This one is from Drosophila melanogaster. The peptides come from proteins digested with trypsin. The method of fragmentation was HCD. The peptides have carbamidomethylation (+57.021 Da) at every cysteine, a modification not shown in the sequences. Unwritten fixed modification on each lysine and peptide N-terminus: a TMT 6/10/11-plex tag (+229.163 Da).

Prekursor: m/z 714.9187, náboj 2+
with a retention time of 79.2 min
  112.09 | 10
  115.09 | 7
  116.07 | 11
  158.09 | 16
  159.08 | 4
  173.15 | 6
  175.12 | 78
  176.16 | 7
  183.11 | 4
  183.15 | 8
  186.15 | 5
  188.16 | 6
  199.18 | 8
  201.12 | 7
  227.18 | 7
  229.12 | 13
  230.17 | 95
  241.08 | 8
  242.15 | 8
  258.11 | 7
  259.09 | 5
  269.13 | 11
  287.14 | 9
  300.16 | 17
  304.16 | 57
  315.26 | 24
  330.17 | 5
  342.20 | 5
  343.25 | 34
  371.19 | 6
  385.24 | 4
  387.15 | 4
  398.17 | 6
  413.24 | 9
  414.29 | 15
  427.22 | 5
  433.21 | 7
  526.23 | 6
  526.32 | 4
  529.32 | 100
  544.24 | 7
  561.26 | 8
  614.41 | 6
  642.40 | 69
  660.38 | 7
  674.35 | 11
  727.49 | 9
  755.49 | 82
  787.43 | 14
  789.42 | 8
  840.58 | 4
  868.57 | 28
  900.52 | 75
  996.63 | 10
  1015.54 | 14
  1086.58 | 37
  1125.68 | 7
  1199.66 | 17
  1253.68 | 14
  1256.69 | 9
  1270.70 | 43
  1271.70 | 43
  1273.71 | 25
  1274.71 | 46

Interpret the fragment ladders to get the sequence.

The neutral mass is 1427.823 Da for the 2+ precursor at m/z 714.9187.

y series, C-terminal end first, starting from the mass of water plus a proton (19.018):
y1 175.12: +156.10 = R
y2 304.16: +129.04 = E
y3 433.21: +129.05 = E
y4 561.26: +128.05 = Q
y5 674.35: +113.09 = L/I
y6 787.43: +113.08 = L/I
y7 900.52: +113.09 = L/I
y8 1015.54: +115.02 = D
y9 1086.58: +71.04 = A
What is left from the last y ion to MH+: 342.25 = L/I with the terminal +229.16

Reading from the N-terminal end, the b series starts at a proton (1.007):
b1 343.25: +342.24 = L/I with the terminal +229.16
b2 414.29: +71.04 = A
b3 529.32: +115.03 = D
b4 642.40: +113.08 = L/I
b5 755.49: +113.09 = L/I
b6 868.57: +113.08 = L/I
b7 996.63: +128.06 = Q
b8 1125.68: +129.05 = E
The last b ion falls 285.14 short of MH+ minus water, which corresponds to a gap (could be E + R, or V + W, in either order)

Result: LADLLLQEER, 1427.819 Da (calculated). Telling L from I takes more than these masses.

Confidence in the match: 99%
Peak assignments: 529.32 = b3 | 230.17 = intact tag | 755.49 = b5 | 175.12 = y1 | 900.52 = y7 | 642.40 = b4 | 304.16 = y2 | 1086.58 = y9 | 343.25 = b1 | 868.57 = b6 | 315.26 = a1 | 300.16 = ADL internal | 158.09 = y1-17 | 414.29 = b2 | 1015.54 = y8 | 787.43 = y6 | 229.12 = DL internal | 674.35 = y5 | 112.09 = imm(R-17) | 996.63 = b7 | 287.14 = y2-17 | 727.49 = a5 | 413.24 = ADLL internal | 241.08 = EE-18 internal | 242.15 = LQ internal | 561.26 = y4 | 199.18 = LL-28 internal | 433.21 = y3 | 258.11 = QE internal | 201.12 = DL-28 internal | 227.18 = LL internal | 1125.68 = b8 | 544.24 = y4-17 | 371.19 = LQE internal | 614.41 = a4 | 342.20 = DLL internal | 259.09 = EE internal | 840.58 = a6 | 387.15 = QEE internal